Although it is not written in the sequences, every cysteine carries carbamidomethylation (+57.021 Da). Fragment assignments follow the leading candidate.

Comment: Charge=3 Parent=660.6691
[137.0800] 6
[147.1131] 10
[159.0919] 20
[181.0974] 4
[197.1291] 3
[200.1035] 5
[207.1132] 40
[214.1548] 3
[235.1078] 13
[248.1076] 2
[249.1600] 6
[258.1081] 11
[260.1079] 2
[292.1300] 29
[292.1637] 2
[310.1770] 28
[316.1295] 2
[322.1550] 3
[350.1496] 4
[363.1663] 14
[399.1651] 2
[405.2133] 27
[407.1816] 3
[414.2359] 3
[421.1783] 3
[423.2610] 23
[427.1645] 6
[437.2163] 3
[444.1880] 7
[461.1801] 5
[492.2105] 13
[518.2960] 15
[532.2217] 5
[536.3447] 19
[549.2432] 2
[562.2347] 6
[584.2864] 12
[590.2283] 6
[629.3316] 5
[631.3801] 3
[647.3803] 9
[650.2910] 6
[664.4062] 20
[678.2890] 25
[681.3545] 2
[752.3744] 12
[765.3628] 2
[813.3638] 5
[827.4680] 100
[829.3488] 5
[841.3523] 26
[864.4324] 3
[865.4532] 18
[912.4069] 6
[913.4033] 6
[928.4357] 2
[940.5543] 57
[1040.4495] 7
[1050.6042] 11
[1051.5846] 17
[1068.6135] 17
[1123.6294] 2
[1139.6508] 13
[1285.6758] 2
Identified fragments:
y1+ 147.1131
imm. W 159.0919
int(AQ) 200.1035
a2+ 207.1132
b2+ 235.1078
int(QE) 258.1081
int(YQ) 292.1300
y2-H2O+ 292.1637
y2+ 310.1770
int(EW) 316.1295
int(WY-CO) 322.1550
int(WY) 350.1496
b3+ 363.1663
int(QIY) 405.2133
y6++ 414.2359
y3+ 423.2610
int(QEW) 444.1880
b4+ 492.2105
int(IYQI) 518.2960
y4+ 536.3447
int(WYAQ) 549.2432
y5-NH3+ 647.3803
a5+ 650.2910
y5+ 664.4062
b5+ 678.2890
a6+ 813.3638
y6+ 827.4680
b6+ 841.3523
y7+ 940.5543
b8+ 1040.4495
y8-NH3+ 1051.5846
y8+ 1068.6135
y9+ 1139.6508
y10-NH3+ 1285.6758
Peptide: AYQEWYAQIYQILYK [firm, 99%]
Modifications: none
Monoisotopic mass: 1978.9829 Da
Precursor mass error: +1.3 ppm
Backbone bonds with an ion: 13 of 14
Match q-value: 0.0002
Order not fixed by the main ion series: A1-Y2

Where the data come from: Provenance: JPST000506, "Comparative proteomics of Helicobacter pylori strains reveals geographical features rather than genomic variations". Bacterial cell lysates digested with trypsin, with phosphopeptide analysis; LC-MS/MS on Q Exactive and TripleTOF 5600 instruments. Experimental condition: organism: Helicobacter pylori. Protease: trypsin.